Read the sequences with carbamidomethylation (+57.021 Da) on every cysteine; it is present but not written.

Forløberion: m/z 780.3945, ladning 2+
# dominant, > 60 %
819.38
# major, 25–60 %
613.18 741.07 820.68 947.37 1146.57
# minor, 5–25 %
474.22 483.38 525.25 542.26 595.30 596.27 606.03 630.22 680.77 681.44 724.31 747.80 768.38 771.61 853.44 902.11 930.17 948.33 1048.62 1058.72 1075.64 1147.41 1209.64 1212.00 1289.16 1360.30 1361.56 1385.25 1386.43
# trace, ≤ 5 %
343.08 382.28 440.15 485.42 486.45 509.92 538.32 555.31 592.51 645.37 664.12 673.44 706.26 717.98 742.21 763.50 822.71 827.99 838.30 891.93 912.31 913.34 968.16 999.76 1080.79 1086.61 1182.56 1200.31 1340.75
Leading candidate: AQAE[Methyl]AQQPTFDALR
Match confidence: 90%
Alternative assignments: nothing close
Modified residues: methylation on E4
Elemental formula: C67H106N20O23
Bonds covered: 8 of 13
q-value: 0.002
Protein's organism: Homo sapiens
Precursor neutral mass: 1558.774 Da
Peaks accounted for: y(7)+ (819.38), y(8)+ (947.37), b(7)+ (741.07), y(10)+ (1146.57), b(6)+ (613.18), y(9)+ (1075.64), b(6)-NH3+ (596.27), y(12)++ (680.77), y(12)+ (1360.30), b(7)-NH3+ (724.31), y(10)+ isotope (1147.41), b(6)-H2O+ (595.30), y(8)+ isotope (948.33), b(10)+ (1086.61), b(7)+ isotope (742.21), y(11)++ (645.37), y(9)++ (538.32), b(8)+ (838.30)

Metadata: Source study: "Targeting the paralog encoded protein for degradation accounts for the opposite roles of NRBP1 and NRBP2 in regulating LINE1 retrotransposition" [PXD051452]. The material is from Homo sapiens. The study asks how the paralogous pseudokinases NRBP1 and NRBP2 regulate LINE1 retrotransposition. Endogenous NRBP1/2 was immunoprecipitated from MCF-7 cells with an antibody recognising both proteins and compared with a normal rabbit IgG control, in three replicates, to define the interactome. Conditions of this sample: strain: MCF-7; material: cells; extract: immunoprecipitate, in-gel trypsin digest. Protein digestion was performed with trypsin. Fragment tolerance: 0.5 m/z.